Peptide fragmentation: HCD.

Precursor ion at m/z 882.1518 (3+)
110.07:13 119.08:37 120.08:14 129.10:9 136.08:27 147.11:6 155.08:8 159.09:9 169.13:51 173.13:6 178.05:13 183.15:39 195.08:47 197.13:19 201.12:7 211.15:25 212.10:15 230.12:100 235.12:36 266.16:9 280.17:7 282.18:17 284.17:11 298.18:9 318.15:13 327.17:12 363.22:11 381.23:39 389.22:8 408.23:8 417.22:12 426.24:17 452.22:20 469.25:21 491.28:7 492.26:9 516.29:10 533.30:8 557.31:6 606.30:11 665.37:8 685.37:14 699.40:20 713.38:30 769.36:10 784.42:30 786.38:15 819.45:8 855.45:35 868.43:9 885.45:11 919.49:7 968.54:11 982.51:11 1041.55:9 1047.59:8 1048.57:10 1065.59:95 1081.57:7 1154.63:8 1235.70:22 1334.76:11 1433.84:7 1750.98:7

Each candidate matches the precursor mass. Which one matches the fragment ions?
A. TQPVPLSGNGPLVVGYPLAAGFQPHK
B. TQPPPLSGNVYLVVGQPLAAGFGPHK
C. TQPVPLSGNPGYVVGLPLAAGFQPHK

Answer: C
Counting the matched b and y ions gives 12 for A, 6 for B and 15 for C.

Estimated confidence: high, 99%
Fragment annotation: 230.12: b2, 1065.59: y10, 169.13: int(PV-CO), 381.23: y3, 183.15: int(PL-CO), 235.12: int(PH), 855.45: y8, 784.42: y7, 713.38: y6, 136.08: imm. Y, 211.15: int(PL), 1235.70: y12, 469.25: int(PLSGN), 197.13: int(PV), 282.18: int(PLA), 426.24: b4, 212.10: b2-H2O, 120.08: imm. F, 110.07: imm. H, 318.15: int(PGY), 417.22: int(PGYV), 327.17: b3, 1334.76: y13, 968.54: y9, 363.22: y3-H2O, 1048.57: y10-NH3, 516.29: int(PGYVV), 129.10: y1-H2O, 266.16: y2-H2O, 492.26: y4-NH3, 298.18: int(PLS), 533.30: y10++, 155.08: int(PG), 408.23: b4-H2O, 280.17: int(PLS-H2O), 491.28: y4-H2O, 1750.98: y17, 201.12: int(LS), 1433.84: y14, 173.13: int(LS-CO), 557.31: int(PLAAGF), 147.11: y1